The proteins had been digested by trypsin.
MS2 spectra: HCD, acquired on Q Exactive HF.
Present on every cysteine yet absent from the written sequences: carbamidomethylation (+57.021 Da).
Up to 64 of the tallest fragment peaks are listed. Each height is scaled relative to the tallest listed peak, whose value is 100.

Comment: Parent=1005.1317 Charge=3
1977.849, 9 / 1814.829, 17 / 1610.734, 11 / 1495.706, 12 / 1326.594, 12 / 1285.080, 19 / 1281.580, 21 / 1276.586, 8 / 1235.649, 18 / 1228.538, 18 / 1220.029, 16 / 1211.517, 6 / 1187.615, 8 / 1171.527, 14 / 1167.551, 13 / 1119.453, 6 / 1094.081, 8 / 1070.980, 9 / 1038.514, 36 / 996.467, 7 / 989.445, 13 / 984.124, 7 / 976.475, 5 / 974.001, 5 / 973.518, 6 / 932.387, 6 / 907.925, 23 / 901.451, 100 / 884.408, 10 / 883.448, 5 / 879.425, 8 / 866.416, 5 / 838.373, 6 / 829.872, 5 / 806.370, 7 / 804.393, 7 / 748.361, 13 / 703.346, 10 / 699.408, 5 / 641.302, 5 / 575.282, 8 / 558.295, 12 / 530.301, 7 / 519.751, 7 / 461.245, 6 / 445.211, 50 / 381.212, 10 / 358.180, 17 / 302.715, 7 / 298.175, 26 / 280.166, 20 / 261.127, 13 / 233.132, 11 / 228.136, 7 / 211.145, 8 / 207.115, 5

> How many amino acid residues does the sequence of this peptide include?
Peptide length = 26 residues.

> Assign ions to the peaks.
{"461.245": "y4", "575.282": "y5 +N", "703.346": "y6 +Q", "804.393": "y7 +T", "901.451": "y8 +P", "1038.514": "y9 +H", "519.751": "y9^2+", "1167.551": "y10 +E", "1281.580": "y11 +N", "641.302": "y11^2+", "1495.706": "y13 +TL", "748.361": "y13^2+", "1610.734": "y14 +D", "879.425": "y15^2+ +F", "1814.829": "y16 +G", "907.925": "y16^2+", "989.445": "y17^2+ +Y", "1070.980": "y18^2+ +Y", "1171.527": "y20^2+ +SN", "1228.538": "y21^2+ +N", "1285.080": "y22^2+ +I", "298.175": "b3 +SPI", "445.211": "b4 +M(ox)", "558.295": "b5 +I", "1220.029": "b21^2+", "883.448": "y8-H2O", "884.408": "y8-NH3", "1276.586": "y22-NH3^2+", "280.166": "b3-H2O", "381.212": "b4-CH4SO", "1211.517": "b21-NH3^2+", "530.301": "a5", "211.145": "PI internal", "228.136": "IN internal", "233.132": "IM(ox)-CO internal", "261.127": "IM(ox) internal", "358.180": "PIM(ox) internal"}

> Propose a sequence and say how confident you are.
SPIM(ox)INSNYYGFDTLNEHPTQNQASR (confidence 99%)